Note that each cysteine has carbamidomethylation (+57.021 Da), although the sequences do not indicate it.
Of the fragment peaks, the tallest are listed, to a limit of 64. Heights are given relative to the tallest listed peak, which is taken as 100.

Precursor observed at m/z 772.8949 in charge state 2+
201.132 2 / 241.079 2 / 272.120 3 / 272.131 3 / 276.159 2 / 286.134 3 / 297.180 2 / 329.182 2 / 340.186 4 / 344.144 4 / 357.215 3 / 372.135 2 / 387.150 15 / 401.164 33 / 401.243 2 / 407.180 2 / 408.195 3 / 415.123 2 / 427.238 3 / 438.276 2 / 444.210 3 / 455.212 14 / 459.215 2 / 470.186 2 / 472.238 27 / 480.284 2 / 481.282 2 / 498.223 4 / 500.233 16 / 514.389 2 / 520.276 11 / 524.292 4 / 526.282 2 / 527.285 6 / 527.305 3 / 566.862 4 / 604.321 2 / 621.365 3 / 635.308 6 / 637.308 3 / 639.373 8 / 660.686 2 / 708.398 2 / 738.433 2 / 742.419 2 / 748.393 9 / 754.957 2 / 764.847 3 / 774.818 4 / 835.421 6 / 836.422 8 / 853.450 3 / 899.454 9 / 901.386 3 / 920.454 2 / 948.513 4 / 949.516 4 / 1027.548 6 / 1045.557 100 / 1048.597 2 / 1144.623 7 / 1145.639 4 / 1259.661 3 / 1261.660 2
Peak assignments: [(276.159, "y2 +EK"), (520.276, "y4 +LM"), (635.308, "y5 +D"), (748.393, "y6 +L"), (835.421, "y7 +S"), (948.513, "y8 +L"), (1045.557, "y9 +P"), (1144.623, "y10 +V"), (1259.661, "y11 +D"), (401.164, "b4"), (500.233, "b5 +V"), (1027.548, "y9-H2O"), (472.238, "a5"), (344.144, "DID internal"), (526.282, "PLSLD internal"), (639.373, "PLSLDL internal"), (949.516, "y8 13C")]
Hits:
#1 GDIDVPLSLDLMEK: 99%
Chemical formula: C67H113N15O24S
Error: -3.3 ppm
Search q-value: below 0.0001
From protein: C-22 sterol desaturase ERG5 (erg5, O13820)
Species: Schizosaccharomyces pombe
Neutral mass: 1543.775 Da
Order not fixed by the main ion series: G1-I3, L11-M12, E13-K14

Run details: Species sampled: Schizosaccharomyces pombe 927. Conditions of this sample: material: mitochondria; extract: anti-cMyc immunoprecipitate. Enzyme used for proteolysis: trypsin. Acquisition instrument: timsTOF Pro.